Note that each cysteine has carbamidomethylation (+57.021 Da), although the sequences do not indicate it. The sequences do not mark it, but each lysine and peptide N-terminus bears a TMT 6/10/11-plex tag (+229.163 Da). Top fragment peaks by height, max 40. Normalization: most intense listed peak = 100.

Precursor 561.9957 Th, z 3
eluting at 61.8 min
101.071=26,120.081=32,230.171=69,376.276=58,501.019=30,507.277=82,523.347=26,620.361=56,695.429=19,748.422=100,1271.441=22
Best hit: NYLQLQATFK
Probability: 0.99
Mods: only the fixed ones
Chemical formula: C73[13C]8H128N16[15N]2O20
Theoretical neutral mass: 1682.9761 Da
Bonds covered: 6 of 9
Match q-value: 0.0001
Organism: Danio rerio
Measured neutral mass: 1682.965 Da
Residues whose order the peaks leave open: N1-Y2, L5-Q6, A7-T8
Ion assignments: b4 = 748.422 | b2 = 507.277 | whole tag = 230.171 | y1 = 376.276 | b3 = 620.361 | imm. F = 120.081 | y2 = 523.347 | imm. Q = 101.071 | y4 = 695.429

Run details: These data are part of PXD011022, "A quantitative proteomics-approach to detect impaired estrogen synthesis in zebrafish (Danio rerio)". Sample from Danio rerio. Sample details: material: testis; time: 21 days exposure. The enzyme used for digestion was trypsin. Acquisition instrument: Q Exactive.